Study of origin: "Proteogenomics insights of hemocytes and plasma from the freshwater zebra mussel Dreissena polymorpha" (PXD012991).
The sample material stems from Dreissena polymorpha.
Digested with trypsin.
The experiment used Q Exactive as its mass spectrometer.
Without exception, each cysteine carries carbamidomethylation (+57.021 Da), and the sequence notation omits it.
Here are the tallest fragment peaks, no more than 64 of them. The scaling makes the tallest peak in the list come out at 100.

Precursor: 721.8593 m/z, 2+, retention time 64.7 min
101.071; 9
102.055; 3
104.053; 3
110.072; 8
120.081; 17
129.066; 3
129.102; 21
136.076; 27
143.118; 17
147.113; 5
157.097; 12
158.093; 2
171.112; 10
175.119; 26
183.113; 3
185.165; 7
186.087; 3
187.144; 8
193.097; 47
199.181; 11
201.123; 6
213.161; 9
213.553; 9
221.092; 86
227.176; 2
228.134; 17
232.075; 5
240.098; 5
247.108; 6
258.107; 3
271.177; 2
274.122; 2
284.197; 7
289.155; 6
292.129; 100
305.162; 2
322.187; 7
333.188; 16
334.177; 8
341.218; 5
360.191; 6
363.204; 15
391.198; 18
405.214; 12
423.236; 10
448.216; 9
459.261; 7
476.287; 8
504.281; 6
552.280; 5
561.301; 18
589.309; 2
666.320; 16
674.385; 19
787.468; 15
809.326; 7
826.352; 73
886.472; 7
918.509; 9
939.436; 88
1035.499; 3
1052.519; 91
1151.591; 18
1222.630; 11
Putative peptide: GYAVLICNETFR
How sure: secure
Modified residues: only the fixed ones | Error: +1.2 ppm | Intensity explained: 75% | Bonds covered: 10 of 11 | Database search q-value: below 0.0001 | From protein: Caspase family p20 domain-containing protein (DPMN_035546, A0A9D4M9V7) | Protein's organism: Dreissena polymorpha
Matched peaks: 292.129 = b3 | 1052.519 = y8 | 939.436 = y7 | 221.092 = b2 | 826.352 = y6 | 193.097 = a2 | 136.076 = Imm-Y | 175.119 = y1 | 391.198 = b4 | 1151.591 = y9 | 120.081 = Imm-F | 143.118 = AV-CO internal | 666.320 = y5 | 363.204 = a4 | 1222.630 = y10 | 199.181 = LI-CO internal | 171.112 = AV internal | 423.236 = y3 | 213.161 = VL internal | 334.177 = YAV internal | 476.287 = a5 | 185.165 = VL-CO internal | 322.187 = y2 | 809.326 = y6-NH3 | 284.197 = AVL internal | 504.281 = b5 | 552.280 = y4 | 102.055 = Imm-E | 1035.499 = y8-NH3 | 158.093 = y1-NH3 | 227.176 = LI internal | 274.122 = b3-H2O | 305.162 = y2-NH3